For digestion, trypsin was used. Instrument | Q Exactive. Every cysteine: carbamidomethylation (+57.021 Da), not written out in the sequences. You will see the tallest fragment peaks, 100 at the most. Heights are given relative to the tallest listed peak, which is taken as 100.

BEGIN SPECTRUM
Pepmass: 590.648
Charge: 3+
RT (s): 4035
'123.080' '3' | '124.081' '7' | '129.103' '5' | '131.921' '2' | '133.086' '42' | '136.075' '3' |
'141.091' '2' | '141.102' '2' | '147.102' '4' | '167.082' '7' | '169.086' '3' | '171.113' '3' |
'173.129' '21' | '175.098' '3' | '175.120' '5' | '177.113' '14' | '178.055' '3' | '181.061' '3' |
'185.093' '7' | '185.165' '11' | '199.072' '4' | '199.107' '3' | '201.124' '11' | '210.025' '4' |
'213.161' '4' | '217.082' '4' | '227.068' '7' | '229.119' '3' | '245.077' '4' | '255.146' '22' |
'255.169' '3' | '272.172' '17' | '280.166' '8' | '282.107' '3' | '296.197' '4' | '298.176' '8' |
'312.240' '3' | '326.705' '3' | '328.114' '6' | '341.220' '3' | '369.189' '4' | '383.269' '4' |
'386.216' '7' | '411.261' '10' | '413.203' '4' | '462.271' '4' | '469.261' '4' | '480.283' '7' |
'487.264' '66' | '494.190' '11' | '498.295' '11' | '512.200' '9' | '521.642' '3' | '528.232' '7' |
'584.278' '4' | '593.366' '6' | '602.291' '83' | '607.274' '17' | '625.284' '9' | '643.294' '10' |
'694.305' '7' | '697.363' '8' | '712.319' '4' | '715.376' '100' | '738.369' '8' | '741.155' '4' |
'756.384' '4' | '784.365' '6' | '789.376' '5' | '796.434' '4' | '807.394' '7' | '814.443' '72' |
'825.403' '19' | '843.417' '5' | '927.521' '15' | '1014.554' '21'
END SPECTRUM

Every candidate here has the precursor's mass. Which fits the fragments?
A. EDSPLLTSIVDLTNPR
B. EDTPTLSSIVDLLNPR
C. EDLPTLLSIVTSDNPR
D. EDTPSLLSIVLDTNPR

Option D, EDTPSLLSIVLDTNPR.

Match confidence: secure, 99%
Ions assigned: PS-H2O internal = 167.082, TP-CO internal = 171.113, SL-CO internal = 173.129, y1 = 175.120, PS internal = 185.093, IV-CO internal = 185.165, TP internal = 199.107, SL internal = 201.124, IV internal = 213.161, a2 = 217.082, b2-H2O = 227.068, LD internal = 229.119, b2 = 245.077, y2-NH3 = 255.146, y2 = 272.172, PSL-H2O internal = 280.166, PSL internal = 298.176, b3-H2O = 328.114, y3-NH3 = 369.189, y3 = 386.216, PSLL internal = 411.261, y4 = 487.264, PSLLS internal = 498.295, b5-H2O = 512.200, y5-H2O = 584.278, y5 = 602.291, b6-H2O = 625.284, b6 = 643.294, y6-H2O = 697.363, y6 = 715.376, b7-H2O = 738.369, b7 = 756.384, y7-H2O = 796.434, y7 = 814.443, b8-H2O = 825.403, b8 = 843.417, y8 = 927.521, y9 = 1014.554